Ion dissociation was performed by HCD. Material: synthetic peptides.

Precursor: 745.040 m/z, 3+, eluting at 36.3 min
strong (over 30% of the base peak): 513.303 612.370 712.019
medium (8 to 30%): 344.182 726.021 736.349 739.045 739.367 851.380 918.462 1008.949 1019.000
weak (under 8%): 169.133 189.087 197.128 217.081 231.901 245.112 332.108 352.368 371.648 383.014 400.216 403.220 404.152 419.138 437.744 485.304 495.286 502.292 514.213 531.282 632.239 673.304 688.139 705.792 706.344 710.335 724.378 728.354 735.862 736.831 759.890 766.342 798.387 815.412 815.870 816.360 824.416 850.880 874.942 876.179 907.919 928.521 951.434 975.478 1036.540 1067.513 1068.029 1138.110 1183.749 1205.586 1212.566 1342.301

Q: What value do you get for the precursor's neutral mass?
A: A neutral mass of 2232.098 Da follows from (m/z − 1.00728) × 3.

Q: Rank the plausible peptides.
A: VPSNSTETVIESDEFRPGIR
Confidence: firm, 99%

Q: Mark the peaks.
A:
437.744,y7(2+)
1205.586,y10 +ESD
759.890,y13(2+) +TVI
824.416,y14(2+) +E
874.942,y15(2+) +T
918.462,y16(2+) +S
975.478,y17(2+) +N
1019.000,y18(2+) +S
1067.513,y19(2+) +P
712.019,y19(3+)
197.128,b2 +VP
816.360,b8
815.412,y14-H2O(2+)
169.133,a2
739.045,precursor-H2O(3+)
739.367,precursor-NH3(3+)
332.108,internal-ESD